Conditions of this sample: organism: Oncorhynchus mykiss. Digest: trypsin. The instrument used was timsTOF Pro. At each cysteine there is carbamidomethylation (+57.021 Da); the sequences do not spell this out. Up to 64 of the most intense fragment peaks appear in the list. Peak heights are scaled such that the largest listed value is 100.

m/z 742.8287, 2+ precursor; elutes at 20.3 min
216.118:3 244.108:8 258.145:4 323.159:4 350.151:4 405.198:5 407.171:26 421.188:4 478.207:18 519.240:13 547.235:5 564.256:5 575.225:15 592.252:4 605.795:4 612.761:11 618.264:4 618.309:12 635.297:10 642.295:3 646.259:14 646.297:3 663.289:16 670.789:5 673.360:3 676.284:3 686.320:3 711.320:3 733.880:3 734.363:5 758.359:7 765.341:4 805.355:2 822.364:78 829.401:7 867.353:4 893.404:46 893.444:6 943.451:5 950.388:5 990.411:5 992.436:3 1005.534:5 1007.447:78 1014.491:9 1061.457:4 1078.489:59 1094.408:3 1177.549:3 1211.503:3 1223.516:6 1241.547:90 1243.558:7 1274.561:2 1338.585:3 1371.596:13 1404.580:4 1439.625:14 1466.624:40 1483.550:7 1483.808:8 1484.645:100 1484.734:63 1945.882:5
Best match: GWYANAGM[Oxidation]VNEEK
Confidence: 99%
Modified residues: oxidation on M8; Molecular formula: C64H93N17O22S; Precursor mass error: +1.8 ppm; Intensity explained: 72%; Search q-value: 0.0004; Observed mass: 1483.643 Da
Peak identities:
216.118 3 unassigned
244.108 8 b2
258.145 4 y2-H2O
323.159 4 unassigned
350.151 4 internal WY
405.198 5 y3
407.171 26 b3
421.188 4 internal WYA
478.207 18 b4
519.240 13 y4
547.235 5 unassigned
564.256 5 a5
575.225 15 b5-NH3
592.252 4 b5
605.795 4 unassigned
612.761 11 y11-NH3^2
618.264 4 unassigned
618.309 12 y5
635.297 10 a6
642.295 3 unassigned
646.259 14 b6-NH3
646.297 3 unassigned
663.289 16 b6
670.789 5 unassigned
673.360 3 unassigned
676.284 3 unassigned
686.320 3 unassigned
711.320 3 unassigned
733.880 3 unassigned
734.363 5 unassigned
758.359 7 unassigned
765.341 4 y6
805.355 2 unassigned
822.364 78 y7
829.401 7 y8-CH4SO
867.353 4 b8
893.404 46 y8
893.444 6 unassigned
943.451 5 y9-CH4SO
950.388 5 unassigned
990.411 5 y9-NH3
992.436 3 unassigned
1005.534 5 unassigned
1007.447 78 y9
1014.491 9 y10-CH4SO
1061.457 4 y10-NH3
1078.489 59 y10
1094.408 3 unassigned
1177.549 3 y11-CH4SO
1211.503 3 unassigned
1223.516 6 unassigned
1241.547 90 y11
1243.558 7 unassigned
1274.561 2 unassigned
1338.585 3 unassigned
1371.596 13 unassigned
1404.580 4 unassigned
1439.625 14 unassigned
1466.624 40 unassigned
1483.550 7 unassigned
1483.808 8 unassigned
1484.645 100 prec
1484.734 63 unassigned
1945.882 5 unassigned